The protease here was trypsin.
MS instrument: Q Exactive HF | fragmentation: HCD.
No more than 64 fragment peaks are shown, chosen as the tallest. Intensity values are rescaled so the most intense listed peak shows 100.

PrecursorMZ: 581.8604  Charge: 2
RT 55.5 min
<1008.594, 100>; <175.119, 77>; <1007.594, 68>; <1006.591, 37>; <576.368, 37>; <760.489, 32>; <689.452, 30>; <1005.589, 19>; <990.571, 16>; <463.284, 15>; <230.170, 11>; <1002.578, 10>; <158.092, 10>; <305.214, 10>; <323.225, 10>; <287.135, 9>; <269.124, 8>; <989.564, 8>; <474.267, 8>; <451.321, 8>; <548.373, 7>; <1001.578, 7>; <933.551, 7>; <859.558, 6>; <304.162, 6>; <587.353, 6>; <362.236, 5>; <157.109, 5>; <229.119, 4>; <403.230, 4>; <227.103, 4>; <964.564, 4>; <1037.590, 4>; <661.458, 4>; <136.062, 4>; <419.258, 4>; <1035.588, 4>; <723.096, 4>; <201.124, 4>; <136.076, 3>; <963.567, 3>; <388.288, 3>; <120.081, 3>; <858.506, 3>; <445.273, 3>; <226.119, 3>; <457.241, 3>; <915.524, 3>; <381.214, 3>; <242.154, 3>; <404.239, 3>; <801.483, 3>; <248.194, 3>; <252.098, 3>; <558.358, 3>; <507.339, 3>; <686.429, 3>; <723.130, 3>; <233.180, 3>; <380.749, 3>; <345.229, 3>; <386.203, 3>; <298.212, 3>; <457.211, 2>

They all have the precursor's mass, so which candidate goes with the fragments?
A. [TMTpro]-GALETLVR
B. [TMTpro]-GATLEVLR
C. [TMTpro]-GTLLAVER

C fits best.

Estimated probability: 99%
Peak annotations: {"y1-H2O+": 157.11, "y1-NH3+": 158.09, "y1+": 175.12, "y2-NH3+": 287.14, "int. LLA": 298.21, "y2+": 304.16, "whole tag": 305.21, "b1+": 362.24, "y3-NH3+": 386.20, "y3+": 403.23, "b2-H2O+": 445.27, "y4-NH3+": 457.24, "b2+": 463.28, "y4+": 474.27, "a3+": 548.37, "b3-H2O+": 558.36, "b3+": 576.37, "y5+": 587.35, "a4+": 661.46, "b4+": 689.45, "b5+": 760.49, "y7+": 801.48, "b6+": 859.56}